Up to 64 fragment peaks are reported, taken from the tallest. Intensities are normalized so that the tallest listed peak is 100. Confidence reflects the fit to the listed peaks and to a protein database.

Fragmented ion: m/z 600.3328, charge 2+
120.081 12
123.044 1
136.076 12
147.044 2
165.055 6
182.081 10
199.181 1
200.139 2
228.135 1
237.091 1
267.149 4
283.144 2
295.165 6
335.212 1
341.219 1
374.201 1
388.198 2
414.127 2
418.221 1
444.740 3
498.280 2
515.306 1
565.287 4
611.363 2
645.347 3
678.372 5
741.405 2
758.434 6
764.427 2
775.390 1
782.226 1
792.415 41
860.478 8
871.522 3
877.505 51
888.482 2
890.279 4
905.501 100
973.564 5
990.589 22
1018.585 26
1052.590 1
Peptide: FFNRINLIY (0.99)
Chemical formula: C59H86N14O13 | Calculated monoisotopic mass: 1198.6499 Da | Error: +1.0 ppm | Share of listed intensity explained: 85% | Bond coverage: 6 of 8 | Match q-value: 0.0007 | Order not fixed by the main ion series: F2-R4
Assignments:
ion	m/z
y1	182.081
y2	295.165
y8	1052.590
b4	565.287
b5	678.372
b6	792.415
b7	905.501
b8	1018.585
b6-NH3	775.390
b6-NH3++	388.198
b7-NH3++	444.740
a2	267.149
a7	877.505
a8	990.589
int(IN-CO)	200.139
int(IN)	228.135
int(INL)	341.219
int(FNR)	418.221
int(NRIN)	498.280
immonium F	120.081
immonium Y	136.076

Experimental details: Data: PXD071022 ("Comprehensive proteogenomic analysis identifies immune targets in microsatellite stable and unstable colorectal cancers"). The sample was prepared from Homo sapiens. Recorded for this sample: material: primary tumor tissue (colon); clinical group: colorectal adenocarcinoma; extract: HLA class I peptides (W6/32 immunoprecipitation). There was no protease digestion in this experiment. Instrument | Orbitrap Ascend.